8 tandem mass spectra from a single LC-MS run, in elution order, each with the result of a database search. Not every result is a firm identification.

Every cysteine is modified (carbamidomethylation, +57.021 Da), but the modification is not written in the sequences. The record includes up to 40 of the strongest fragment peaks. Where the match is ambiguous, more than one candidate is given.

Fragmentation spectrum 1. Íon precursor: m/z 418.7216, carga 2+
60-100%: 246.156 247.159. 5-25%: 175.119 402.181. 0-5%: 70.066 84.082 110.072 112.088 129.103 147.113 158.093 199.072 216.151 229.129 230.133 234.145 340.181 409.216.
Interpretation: not identified

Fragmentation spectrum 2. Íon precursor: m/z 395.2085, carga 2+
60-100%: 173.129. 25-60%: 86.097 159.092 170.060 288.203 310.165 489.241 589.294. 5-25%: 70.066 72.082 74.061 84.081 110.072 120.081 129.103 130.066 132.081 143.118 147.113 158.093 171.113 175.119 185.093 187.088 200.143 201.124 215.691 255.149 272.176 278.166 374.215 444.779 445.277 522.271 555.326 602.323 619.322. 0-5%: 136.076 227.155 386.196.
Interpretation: no reliable match

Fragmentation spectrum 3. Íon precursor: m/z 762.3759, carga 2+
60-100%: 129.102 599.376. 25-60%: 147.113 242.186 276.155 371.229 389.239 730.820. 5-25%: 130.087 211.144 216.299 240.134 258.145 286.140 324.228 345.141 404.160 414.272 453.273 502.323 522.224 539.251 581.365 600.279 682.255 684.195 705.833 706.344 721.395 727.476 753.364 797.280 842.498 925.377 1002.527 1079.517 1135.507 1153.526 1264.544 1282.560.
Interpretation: unidentified

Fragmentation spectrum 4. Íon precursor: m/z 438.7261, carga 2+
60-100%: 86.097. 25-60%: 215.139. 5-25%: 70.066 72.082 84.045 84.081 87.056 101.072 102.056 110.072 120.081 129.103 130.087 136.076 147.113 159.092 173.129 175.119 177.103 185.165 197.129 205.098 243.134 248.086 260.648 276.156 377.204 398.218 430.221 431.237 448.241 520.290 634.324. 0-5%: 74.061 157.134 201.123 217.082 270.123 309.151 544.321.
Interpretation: LEWATEK
Probability: 90%
Peaks accounted for: imm T 74.061, imm E-H2O 84.045, imm K-NH3 84.081, imm L/I 86.097, imm E 102.056, y(1)-H2O 129.103, y(1)-NH3 130.087, y(1) 147.113, imm W 159.092, a(2) 215.139, b(2) 243.134, y(2) 276.156, y(5)-NH3 2+ 309.151, y(3) 377.204, y(4) 448.241, y(5) 634.324

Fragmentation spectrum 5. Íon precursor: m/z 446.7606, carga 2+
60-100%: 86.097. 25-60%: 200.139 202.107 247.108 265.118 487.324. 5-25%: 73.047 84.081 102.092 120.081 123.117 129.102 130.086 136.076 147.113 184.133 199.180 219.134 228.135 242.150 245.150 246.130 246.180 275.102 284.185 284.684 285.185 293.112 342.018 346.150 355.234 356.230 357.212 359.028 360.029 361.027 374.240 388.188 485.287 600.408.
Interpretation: EYIIQVK
Probability: 95%
Peaks accounted for: imm K-NH3 84.081, imm L/I 86.097, y(1)-H2O 129.102, y(1)-NH3 130.086, imm Y 136.076, y(1) 147.113, int. QV-CO 200.139, int. QV 228.135, int. IQ 242.150, y(2) 246.180, a(2) 265.118, b(2)-H2O 275.102, b(2) 293.112, int. IIQ 355.234, y(3)-H2O 356.230, y(3)-NH3 357.212, y(3) 374.240, b(3)-H2O 388.188, y(4) 487.324, y(5) 600.408

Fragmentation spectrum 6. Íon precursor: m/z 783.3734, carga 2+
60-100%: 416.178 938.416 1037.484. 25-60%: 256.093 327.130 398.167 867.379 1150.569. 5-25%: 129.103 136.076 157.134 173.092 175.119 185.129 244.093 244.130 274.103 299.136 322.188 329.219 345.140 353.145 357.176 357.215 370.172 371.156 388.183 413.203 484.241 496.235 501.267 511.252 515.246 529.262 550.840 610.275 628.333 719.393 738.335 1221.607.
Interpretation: no confident match

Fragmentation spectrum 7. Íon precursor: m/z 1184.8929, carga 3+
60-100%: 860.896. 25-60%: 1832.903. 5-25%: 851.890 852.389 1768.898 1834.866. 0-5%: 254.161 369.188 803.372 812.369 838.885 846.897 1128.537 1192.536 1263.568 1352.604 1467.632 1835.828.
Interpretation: none found

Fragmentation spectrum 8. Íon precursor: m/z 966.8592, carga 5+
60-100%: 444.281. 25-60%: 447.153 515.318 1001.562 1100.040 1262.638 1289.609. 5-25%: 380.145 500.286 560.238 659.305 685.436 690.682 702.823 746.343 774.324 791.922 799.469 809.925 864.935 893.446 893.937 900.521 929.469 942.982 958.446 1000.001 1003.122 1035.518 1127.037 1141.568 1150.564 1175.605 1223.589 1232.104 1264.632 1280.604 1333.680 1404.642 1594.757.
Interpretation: none found

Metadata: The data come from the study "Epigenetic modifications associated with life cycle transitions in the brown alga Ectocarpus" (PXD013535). Sample organism: Ectocarpus siliculosus. Experimental condition: strain: Ec32; material: histones from isolated nuclei; extract: acid-extracted histones, SDS-PAGE gel band, protease digest. Protein cleavage by trypsin. Instrument = Q Exactive HF-X; fragmentation = HCD.